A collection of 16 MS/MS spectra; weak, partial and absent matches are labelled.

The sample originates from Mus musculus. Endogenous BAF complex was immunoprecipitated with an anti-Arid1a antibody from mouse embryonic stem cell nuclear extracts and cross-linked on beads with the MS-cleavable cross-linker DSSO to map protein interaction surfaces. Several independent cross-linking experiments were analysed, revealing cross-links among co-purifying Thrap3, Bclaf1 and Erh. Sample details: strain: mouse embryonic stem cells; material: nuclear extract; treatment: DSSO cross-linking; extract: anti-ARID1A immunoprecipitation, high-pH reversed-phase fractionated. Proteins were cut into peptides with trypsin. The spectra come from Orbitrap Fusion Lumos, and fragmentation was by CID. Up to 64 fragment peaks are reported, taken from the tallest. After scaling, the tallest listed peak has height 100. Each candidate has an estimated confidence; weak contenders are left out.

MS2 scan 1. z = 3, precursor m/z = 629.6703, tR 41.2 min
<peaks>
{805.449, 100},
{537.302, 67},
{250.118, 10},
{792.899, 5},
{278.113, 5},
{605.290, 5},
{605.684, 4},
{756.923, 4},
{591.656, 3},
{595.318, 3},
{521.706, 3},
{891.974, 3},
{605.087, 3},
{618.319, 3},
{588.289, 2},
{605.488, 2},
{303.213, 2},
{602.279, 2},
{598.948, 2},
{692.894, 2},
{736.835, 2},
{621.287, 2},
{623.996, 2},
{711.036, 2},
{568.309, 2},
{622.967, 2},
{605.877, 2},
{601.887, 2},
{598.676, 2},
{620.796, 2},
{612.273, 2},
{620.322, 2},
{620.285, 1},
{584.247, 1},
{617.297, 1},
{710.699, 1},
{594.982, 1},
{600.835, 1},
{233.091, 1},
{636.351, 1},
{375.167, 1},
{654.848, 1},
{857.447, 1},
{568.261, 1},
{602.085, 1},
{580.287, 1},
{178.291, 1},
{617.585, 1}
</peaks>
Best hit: NYPGAIAIHHPNVAEKR 90%
Formula: C84H131N27O23
Explained intensity: 75%
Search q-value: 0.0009
Precursor neutral mass: 1885.989 Da
Peaks accounted for:
y15^2	805.45
y15^3	537.30
a2	250.12
b15^2	792.90
b2	278.11
y14^2	756.92
y16^3	591.66
y2	303.21
y12^2	692.89
parent-17^3	624.00
y10^2	600.84
y11^2	636.35
b3	375.17

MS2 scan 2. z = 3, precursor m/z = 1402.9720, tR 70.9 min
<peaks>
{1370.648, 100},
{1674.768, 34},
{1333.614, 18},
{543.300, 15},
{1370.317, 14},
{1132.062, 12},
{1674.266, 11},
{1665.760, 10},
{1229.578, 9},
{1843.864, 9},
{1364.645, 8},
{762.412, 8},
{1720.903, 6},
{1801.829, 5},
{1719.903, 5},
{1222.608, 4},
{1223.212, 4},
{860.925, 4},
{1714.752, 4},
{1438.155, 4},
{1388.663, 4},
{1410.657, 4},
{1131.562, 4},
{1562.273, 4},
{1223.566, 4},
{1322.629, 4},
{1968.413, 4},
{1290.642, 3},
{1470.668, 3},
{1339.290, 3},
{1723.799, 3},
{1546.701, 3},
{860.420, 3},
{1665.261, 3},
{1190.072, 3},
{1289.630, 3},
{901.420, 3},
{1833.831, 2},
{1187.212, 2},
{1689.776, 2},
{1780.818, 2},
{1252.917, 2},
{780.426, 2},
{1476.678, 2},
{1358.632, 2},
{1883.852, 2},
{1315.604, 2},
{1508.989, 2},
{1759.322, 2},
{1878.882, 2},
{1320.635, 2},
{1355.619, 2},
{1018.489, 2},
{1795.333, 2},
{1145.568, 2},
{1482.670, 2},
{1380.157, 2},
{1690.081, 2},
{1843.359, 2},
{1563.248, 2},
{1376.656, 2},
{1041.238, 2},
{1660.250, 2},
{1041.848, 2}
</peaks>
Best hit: SGPLS(ph)PAAVPGNQMPPRPPSGQSDSIMHPSMNQSSIAQDR 40% / S(ph)GPLSPAAVPGNQMPPRPPSGQSDSIMHPSMNQSSIAQDR 15%
Precursor neutral mass: 4205.894 Da
Peaks accounted for (first sequence):
y31^2 M+1	1674.77
y12	1333.61
parent-98^3	1370.32
y31^2	1674.27
y31-17^2	1665.76
b9-98	762.41
y16	1801.83
b28-98^2	1388.66
y26^2	1410.66
b14-98 M+1	1290.64
y13	1470.67
y32^2	1723.80
y31-18^2	1665.26
b14-98	1289.63
y16^2	901.42
y12-18	1315.60
y33^2	1759.32
y9	1018.49
y35^2	1843.36

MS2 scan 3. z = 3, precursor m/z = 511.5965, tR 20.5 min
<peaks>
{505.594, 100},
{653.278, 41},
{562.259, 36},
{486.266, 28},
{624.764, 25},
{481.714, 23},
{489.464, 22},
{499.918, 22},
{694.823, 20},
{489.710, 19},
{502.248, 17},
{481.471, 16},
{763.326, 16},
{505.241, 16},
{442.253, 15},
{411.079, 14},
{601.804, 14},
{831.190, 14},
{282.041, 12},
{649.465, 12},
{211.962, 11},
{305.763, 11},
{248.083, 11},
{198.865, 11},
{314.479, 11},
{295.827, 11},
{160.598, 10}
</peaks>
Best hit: RVVSVTQNSGSENR 60%
Precursor neutral mass: 1531.768 Da
Peaks accounted for:
parent-18^3	505.59
y5	562.26
b9^2	486.27
y7	763.33
y4	505.24

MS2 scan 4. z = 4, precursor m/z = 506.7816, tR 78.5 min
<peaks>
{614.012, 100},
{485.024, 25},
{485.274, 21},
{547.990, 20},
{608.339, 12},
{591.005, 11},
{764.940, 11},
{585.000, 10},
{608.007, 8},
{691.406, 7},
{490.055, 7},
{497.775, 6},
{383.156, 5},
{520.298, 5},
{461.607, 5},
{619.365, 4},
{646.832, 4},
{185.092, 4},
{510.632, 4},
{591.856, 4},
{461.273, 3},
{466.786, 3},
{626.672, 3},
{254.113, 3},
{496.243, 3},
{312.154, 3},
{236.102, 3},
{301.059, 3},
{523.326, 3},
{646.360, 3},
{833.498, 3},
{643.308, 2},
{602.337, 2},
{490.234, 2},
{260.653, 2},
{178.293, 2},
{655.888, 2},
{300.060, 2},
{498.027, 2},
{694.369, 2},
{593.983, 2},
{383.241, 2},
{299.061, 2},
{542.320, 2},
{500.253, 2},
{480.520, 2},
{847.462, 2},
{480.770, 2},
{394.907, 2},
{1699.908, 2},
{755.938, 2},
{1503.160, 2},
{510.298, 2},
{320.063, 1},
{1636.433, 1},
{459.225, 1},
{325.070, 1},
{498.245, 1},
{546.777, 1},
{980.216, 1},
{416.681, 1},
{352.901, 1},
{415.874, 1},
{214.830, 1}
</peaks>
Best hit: SPS(-h2o)ELFAQHIVTIVHHVK 75% / S(-h2o)PSELFAQHIVTIVHHVK 10%
Precursor neutral mass: 2023.097 Da
Peaks accounted for (first sequence):
y16^3	614.01
y17^4	485.02
y17^4 M+1	485.27
y14^3	547.99
y15^3	591.01
y13^2	764.94
y12^2	691.41
b4	383.16
y4	520.30
y12^3 M+1	461.61
y5	619.37
b12^2	646.83
b2	185.09
y10^2	591.86
y12^3	461.27
y8^2	466.79
b17^3	626.67
b3	254.11
b5	496.24
int. S(-h2o)EL	312.15
b3-18	236.10
y9^2	523.33
y17^3	646.36
y7	833.50
b6	643.31
y5-17	602.34
b9^2	490.23
y4^2	260.65
y11^2	655.89
b13-18^2	694.37
y3	383.24
y10^3	394.91
y13-18^2	755.94
y13^3	510.30
int. S(-h2o)ELF	459.23
b10^2	546.78

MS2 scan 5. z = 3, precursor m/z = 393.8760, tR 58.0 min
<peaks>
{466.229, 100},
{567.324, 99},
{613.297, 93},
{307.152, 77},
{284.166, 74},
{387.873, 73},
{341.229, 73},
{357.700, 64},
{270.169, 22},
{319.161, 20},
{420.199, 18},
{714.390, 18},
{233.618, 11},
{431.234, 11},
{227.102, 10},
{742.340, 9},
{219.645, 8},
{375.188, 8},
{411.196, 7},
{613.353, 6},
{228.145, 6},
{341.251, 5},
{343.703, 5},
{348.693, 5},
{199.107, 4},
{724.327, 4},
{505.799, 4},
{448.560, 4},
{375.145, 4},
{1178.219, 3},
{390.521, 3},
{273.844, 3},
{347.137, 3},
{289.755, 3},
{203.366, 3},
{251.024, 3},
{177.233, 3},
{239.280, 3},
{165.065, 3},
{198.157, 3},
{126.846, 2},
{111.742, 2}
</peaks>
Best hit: RALPEFFN(deam)GK 95%
Formula: C55H82N14O15
Explained intensity: 89%
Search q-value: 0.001
Precursor neutral mass: 1178.606 Da
Peaks accounted for:
y4	466.23
b5	567.32
y5	613.30
y5^2	307.15
b5^2	284.17
parent-18^3	387.87
b3	341.23
b6^2	357.70
y3	319.16
y7^2	420.20
b6	714.39
y4^2	233.62
b7^2	431.23
int. PE	227.10
y6	742.34
b4^2	219.65
y7-18^2	411.20
b2	228.15
b6-18^2	348.69
int. PE-28	199.11
y6-18	724.33

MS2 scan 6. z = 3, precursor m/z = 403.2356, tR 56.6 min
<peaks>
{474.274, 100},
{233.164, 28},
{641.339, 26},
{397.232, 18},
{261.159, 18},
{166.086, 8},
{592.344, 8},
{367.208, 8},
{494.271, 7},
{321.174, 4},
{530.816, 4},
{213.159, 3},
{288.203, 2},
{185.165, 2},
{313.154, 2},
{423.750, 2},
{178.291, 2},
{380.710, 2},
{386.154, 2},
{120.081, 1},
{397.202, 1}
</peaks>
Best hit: FITLPHVQPR 80%
Precursor neutral mass: 1206.685 Da
Peaks accounted for:
y8^2	474.27
a2	233.16
parent-18^3	397.23
b2	261.16
y6^2	367.21
y9^2	530.82
y7^2	423.75
imm F	120.08

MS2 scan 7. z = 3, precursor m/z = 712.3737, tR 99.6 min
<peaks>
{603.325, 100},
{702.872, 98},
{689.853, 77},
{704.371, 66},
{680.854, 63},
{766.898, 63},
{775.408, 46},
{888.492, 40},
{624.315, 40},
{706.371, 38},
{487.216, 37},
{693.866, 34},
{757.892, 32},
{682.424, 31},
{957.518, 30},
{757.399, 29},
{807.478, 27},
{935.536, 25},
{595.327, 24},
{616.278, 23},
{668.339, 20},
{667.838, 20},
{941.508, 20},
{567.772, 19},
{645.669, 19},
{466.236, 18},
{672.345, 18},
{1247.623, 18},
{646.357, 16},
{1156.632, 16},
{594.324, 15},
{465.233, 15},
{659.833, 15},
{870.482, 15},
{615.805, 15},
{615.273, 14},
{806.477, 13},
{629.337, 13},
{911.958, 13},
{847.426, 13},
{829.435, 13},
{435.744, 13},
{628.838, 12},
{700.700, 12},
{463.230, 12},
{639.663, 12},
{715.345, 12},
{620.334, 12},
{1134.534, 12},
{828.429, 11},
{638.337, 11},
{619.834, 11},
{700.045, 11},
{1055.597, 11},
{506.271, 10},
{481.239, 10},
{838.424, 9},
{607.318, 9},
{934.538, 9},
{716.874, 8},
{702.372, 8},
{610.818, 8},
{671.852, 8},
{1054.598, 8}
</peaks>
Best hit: LSIQDNNVDLILATPPFSR plus a sodium ion in place of a proton (+21.982 Da), site not determined 40%
Precursor neutral mass: 2134.099 Da
Peaks accounted for:
y5	603.33
y6	704.37
y7	775.41
y8	888.49
parent-18^3	706.37
y7-18	757.40
y17^3	645.67
b11	1247.62
y8-18	870.48
y15^2	847.43
y8-18^2	435.74
b10	1134.53
y4	506.27
y15-18^2	838.42

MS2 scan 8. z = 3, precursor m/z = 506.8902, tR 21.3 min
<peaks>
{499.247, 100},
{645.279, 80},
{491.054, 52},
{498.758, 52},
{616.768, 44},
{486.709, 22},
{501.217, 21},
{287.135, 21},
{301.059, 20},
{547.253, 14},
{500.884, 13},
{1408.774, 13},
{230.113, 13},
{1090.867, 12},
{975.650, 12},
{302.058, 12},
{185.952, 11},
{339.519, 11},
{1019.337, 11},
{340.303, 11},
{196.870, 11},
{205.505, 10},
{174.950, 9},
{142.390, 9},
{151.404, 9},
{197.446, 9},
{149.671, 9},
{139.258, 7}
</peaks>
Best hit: MAHASM(ox)GNRPYGPN 30% / M(ox)AHASMGNRPYGPN 30%
Precursor neutral mass: 1517.649 Da
Peaks accounted for (first sequence):
b12^2	645.28
b11^2	616.77
b9^2	486.71
parent-17^3	501.22
y3	287.14
y5	547.25
parent-18^3	500.88
y2	230.11

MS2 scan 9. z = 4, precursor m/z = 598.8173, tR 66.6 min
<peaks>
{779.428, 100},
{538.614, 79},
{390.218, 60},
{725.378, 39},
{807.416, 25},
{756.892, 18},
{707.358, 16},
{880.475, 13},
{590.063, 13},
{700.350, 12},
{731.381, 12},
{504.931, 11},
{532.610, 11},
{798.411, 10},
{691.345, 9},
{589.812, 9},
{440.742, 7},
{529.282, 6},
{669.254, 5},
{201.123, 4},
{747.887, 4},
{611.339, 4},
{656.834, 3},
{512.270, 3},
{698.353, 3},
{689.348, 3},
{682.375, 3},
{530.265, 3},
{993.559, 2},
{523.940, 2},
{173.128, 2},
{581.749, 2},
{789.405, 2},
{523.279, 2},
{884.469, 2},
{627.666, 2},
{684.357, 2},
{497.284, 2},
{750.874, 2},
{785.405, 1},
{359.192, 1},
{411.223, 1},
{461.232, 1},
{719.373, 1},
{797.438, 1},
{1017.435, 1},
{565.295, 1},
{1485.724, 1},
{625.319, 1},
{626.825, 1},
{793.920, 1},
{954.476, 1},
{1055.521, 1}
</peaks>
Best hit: TVTEKPEVIDASELTPAVTTYK 99%
Formula: C106H174N24O38
Explained intensity: 58%
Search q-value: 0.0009
Precursor neutral mass: 2391.240 Da
Peaks accounted for:
y7	779.43
y7^2	390.22
b15^2	807.42
b14^2	756.89
y8	880.48
b13^2	700.35
y20^3	731.38
b15-18^2	798.41
b13-18^2	691.35
y8^2	440.74
b2	201.12
b14-18^2	747.89
y5	611.34
y4	512.27
y13^2	698.35
y13-18^2	689.35
y6	682.38
y9	993.56
a2	173.13
b8	884.47
y9^2	497.28
b7	785.41
int. TEK	359.19
y3	411.22
int. PEVIDA	625.32
b12-18^2	626.83

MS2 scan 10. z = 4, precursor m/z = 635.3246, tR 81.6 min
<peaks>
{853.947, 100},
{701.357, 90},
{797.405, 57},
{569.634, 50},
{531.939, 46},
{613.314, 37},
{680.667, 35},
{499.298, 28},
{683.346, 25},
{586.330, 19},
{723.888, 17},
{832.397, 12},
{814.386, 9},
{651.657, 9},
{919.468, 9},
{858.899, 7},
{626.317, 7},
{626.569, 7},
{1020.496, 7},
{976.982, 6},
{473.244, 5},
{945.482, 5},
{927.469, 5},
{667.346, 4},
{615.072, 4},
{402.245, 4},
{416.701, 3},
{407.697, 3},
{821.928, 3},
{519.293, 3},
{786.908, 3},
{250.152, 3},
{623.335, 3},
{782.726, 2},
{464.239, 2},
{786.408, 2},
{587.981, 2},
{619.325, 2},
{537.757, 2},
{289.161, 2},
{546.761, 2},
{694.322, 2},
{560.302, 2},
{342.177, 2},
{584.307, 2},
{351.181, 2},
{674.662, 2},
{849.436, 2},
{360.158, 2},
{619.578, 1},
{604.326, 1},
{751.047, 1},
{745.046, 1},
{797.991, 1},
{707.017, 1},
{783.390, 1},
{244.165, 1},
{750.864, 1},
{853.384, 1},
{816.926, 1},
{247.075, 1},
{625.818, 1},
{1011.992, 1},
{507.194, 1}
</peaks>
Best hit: GEVRPDITHQSLLM(ox)LMDSPLNR 90%
Formula: C107H180N32O35S2
Explained intensity: 90%
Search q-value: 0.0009
Precursor neutral mass: 2537.269 Da
Peaks accounted for:
b15^2	853.95
y6	701.36
b14^2	797.41
b15^3	569.63
b14^3	531.94
b16^3	613.31
b18^3	680.67
y4	499.30
y6-18	683.35
y5	586.33
b13^2	723.89
y7	832.40
y7-18	814.39
b17^3	651.66
b16^2	919.47
b18^2	1020.50
b17^2	976.98
y8^2	473.24
y8	945.48
y8-18	927.47
b12^2	667.35
y3	402.25
y7^2	416.70
y7-18^2	407.70
y4^2	250.15
y8-18^2	464.24
parent-64^4	619.33
y9-18^2	537.76
y2	289.16
y9^2	546.76
y6-18^2	342.18
y6^2	351.18
int. LMD	360.16
parent-64^4 M+1	619.58
int. MD	247.08
b18-17^2	1011.99
int. M(ox)LMD	507.19

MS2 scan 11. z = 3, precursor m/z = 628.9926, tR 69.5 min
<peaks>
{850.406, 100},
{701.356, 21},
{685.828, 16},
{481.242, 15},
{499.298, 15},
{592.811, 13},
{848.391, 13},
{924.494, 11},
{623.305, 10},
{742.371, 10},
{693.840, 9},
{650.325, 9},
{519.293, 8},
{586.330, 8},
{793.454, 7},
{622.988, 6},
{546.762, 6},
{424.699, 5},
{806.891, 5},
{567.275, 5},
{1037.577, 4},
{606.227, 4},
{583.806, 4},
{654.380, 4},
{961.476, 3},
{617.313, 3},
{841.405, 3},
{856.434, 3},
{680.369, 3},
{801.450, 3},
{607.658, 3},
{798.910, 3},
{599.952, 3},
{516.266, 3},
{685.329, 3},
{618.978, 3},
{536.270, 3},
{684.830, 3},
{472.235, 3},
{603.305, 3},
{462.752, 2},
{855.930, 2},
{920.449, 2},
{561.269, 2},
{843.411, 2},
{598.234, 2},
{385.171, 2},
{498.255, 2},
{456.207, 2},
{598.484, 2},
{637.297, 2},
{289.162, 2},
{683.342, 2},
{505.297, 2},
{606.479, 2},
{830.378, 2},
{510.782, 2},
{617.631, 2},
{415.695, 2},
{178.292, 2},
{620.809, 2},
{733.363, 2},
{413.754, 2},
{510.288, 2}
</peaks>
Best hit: ITHQSLLMLM(ox)DSPLNR 99%
Formula: C80H137N23O25S2
Explained intensity: 52%
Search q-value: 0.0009
Precursor neutral mass: 1883.956 Da
Peaks accounted for:
y6	701.36
y8^2	481.24
y4	499.30
b10^2	592.81
y7	848.39
b8	924.49
b13^2	742.37
b12^2	693.84
b11^2	650.33
b9^2	519.29
y5	586.33
b7	793.45
parent-18^3	622.99
y9^2	546.76
y7^2	424.70
b9	1037.58
b10-18^2	583.81
y8	961.48
b15^2 M+1	856.43
b6	680.37
parent-64^3	607.66
b14^2	798.91
b12-17^2	685.33
b12-18^2	684.83
y8-18^2	472.24
y10^2	603.31
b8^2	462.75
b15^2	855.93
y2	289.16
y6-18	683.34
y7-18	830.38
b9-17^2	510.78
y7-18^2	415.70
b13-18^2	733.36
b9-18^2	510.29

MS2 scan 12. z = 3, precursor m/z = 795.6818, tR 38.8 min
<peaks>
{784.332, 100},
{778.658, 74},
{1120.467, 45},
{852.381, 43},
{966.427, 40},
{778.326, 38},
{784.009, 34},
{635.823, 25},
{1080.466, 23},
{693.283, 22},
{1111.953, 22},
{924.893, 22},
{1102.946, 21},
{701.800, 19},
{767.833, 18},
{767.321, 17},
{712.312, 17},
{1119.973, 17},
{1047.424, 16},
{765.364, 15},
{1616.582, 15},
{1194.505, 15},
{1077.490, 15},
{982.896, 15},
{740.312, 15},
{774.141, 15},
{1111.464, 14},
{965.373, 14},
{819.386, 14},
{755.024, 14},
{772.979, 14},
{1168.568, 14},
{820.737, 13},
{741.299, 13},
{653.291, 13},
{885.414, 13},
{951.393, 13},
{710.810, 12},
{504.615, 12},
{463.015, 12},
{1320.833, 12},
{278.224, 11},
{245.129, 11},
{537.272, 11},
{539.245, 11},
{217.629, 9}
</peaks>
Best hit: GWGR(me2)GNYSGNNNNNSNNDFQK 80%
Precursor neutral mass: 2384.024 Da
Peaks accounted for:
y7	852.38
y8	966.43
y9	1080.47
b17^2	924.89
b13-17^2	701.80
b14^2	767.32
b20^2	1119.97
b19-17^2	1047.42
y6	765.36
y10	1194.51
b10	1077.49
y13^2	740.31
b20-17^2	1111.46
b7	819.39
b12^2	653.29
y4	537.27
b10^2	539.25

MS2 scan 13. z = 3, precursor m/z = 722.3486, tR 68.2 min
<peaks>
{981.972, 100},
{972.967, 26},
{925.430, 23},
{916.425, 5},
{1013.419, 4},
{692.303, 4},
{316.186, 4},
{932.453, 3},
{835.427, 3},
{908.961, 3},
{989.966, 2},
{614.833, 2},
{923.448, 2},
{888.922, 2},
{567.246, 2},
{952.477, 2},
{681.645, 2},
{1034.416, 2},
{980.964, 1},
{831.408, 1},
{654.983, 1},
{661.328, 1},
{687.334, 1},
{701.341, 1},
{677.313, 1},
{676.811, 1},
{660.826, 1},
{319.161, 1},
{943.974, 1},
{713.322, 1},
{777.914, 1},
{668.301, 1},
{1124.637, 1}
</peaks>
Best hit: SVDPGEDNVTEQTNHIIIPS 60%
Precursor neutral mass: 2164.024 Da
Peaks accounted for:
b18^2	981.97
b18-18^2	972.97
b17^2	925.43
b17-18^2	916.43
y3	316.19
y17^2	932.45
y18^2	989.97
y17-18^2	923.45
y18-18^2	980.96

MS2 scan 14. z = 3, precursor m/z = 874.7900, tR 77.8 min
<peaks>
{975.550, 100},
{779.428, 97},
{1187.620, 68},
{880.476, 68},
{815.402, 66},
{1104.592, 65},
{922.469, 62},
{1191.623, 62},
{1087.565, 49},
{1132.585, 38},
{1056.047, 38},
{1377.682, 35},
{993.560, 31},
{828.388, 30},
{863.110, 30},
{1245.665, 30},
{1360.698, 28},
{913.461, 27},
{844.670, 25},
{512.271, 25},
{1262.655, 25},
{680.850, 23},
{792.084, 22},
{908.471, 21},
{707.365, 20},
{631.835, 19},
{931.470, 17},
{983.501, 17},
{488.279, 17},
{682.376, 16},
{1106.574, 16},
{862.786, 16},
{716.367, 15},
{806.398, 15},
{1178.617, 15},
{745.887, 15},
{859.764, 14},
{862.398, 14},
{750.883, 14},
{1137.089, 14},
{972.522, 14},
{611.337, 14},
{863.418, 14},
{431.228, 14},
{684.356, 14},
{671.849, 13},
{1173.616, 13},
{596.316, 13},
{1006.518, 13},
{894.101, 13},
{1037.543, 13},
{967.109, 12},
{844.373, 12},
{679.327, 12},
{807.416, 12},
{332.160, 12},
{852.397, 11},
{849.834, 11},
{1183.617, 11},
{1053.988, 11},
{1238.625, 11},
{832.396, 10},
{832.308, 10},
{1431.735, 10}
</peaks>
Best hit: TFTVTEKPEVIDAS(-h2o)ELTPAVTTYK 60% / TFTVTEKPEVIDASE(-h2o)LTPAVTTYK 30%
Precursor neutral mass: 2621.348 Da
Peaks accounted for (first sequence):
y9-18	975.55
y7	779.43
y22^2	1187.62
y8	880.48
b15^2	815.40
y10-18	1104.59
b17^2	922.47
y11	1191.62
y20^2	1087.57
b10	1132.59
b20^2	1056.05
y13	1377.68
y9	993.56
b11	1245.67
b12	1360.70
b17-18^2	913.46
y4	512.27
y12	1262.66
b12^2	680.85
y22^3	792.08
y17^2	908.47
b13-18^2	707.37
y12^2	631.84
y9-18^2	488.28
y6	682.38
b21^2	1106.57
b13^2	716.37
b15-18^2	806.40
y22-18^2	1178.62
y14^2	745.89
b14^2	750.88
y21^2	1137.09
y18^2	972.52
y5	611.34
b4-18	431.23
b12-18^2	671.85
y11-18	1173.62
y11^2	596.32
b19^2	1006.52
b6	679.33
b7	807.42
b3-18	332.16
b23^2	1238.63
b13	1431.74

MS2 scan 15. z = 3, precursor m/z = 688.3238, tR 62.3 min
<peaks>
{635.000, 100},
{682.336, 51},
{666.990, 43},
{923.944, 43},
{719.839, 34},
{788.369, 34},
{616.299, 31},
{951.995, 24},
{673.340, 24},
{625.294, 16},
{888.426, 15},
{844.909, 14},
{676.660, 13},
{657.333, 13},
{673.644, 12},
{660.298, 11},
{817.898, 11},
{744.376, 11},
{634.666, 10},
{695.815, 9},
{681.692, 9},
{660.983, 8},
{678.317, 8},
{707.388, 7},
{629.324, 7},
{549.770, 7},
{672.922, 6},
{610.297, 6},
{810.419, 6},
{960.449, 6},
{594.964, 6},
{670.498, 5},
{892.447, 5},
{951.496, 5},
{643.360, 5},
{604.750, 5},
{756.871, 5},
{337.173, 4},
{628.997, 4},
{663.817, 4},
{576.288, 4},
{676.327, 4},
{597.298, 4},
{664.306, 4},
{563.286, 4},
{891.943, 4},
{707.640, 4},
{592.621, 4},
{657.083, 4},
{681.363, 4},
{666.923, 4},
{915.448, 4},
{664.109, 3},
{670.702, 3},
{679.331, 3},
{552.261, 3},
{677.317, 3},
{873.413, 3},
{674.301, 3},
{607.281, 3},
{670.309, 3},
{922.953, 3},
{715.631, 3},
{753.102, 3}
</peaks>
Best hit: no confident match
Precursor neutral mass: 2061.950 Da

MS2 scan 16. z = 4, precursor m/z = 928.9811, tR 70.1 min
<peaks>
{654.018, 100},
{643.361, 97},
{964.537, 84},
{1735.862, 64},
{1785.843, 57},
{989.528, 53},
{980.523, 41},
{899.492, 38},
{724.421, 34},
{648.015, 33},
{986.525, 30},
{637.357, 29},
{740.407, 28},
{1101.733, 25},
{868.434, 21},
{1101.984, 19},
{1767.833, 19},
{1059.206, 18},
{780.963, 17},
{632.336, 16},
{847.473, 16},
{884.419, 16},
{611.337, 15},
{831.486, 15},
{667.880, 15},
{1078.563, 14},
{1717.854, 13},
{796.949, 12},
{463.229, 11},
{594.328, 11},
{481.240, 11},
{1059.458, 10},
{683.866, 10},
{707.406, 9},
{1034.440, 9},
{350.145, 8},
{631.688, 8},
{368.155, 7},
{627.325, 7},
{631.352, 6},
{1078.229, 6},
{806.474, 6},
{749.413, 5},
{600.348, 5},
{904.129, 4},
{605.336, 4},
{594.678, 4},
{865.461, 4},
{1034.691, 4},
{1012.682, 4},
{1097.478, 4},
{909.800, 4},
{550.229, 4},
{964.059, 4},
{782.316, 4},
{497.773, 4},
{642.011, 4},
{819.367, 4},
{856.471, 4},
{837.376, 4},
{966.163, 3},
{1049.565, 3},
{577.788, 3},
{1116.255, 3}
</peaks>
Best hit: STSESFIQ(deam)HIVSLVHHVKEQYFKSPAVTLNER at M+1 30% / STSESFIQHIVSLVHHVKEQ(deam)YFKSPAVTLNER at M+1 25%
Precursor neutral mass: 3711.895 Da (M+1 peak)
Peaks accounted for (first sequence):
y8	899.49
y9	986.53
y5	632.34
y11^2	631.35